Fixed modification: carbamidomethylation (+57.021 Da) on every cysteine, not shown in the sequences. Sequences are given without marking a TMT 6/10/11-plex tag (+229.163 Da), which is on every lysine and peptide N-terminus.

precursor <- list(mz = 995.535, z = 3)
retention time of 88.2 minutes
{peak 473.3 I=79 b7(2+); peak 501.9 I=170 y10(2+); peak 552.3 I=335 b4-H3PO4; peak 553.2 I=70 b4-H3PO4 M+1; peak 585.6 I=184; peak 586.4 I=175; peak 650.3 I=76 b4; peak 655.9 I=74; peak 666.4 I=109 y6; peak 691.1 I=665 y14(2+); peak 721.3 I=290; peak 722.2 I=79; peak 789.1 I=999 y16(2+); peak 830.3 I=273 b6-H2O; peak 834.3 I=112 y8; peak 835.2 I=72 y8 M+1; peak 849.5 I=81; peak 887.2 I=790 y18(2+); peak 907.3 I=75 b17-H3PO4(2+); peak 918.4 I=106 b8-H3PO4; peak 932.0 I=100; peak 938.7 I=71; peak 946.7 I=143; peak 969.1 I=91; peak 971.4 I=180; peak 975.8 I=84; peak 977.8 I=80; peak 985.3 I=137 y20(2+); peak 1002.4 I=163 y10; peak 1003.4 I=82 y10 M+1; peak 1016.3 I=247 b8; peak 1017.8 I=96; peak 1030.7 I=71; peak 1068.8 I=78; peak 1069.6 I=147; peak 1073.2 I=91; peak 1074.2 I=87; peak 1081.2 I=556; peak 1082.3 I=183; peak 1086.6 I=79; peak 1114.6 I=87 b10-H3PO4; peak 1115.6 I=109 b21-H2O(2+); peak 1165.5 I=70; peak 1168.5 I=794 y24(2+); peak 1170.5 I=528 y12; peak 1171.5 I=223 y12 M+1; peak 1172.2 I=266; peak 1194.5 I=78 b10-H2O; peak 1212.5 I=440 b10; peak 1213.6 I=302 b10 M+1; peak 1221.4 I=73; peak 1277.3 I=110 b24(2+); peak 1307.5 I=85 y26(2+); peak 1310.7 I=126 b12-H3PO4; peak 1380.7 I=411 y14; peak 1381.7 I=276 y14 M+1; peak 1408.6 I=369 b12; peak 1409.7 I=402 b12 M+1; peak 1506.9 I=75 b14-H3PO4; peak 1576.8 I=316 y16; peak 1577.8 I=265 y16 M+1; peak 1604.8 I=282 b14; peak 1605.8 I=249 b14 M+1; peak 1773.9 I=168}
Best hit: AAPT[Phospho]PTPAPVPVPVPLPAPAPAPHGEAR (medium); else AAPTPT[Phospho]PAPVPVPVPLPAPAPAPHGEAR (very low)
From protein: Msx2-interacting protein (SPEN, Q96T58)

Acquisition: This sample is of Homo sapiens origin. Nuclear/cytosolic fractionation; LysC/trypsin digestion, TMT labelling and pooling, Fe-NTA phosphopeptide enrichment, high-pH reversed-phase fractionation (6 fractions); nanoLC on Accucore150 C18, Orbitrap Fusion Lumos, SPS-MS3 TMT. Experimental condition: strain: HEK293T; material: cells; extract: phosphopeptide enrichment (Fe-NTA); fraction: 6. Digestion protease: trypsin. The fragmentation method was CID, and the measurements were made on Orbitrap Fusion Lumos. Low-resolution MS/MS; allow 0.5 m/z on fragment masses.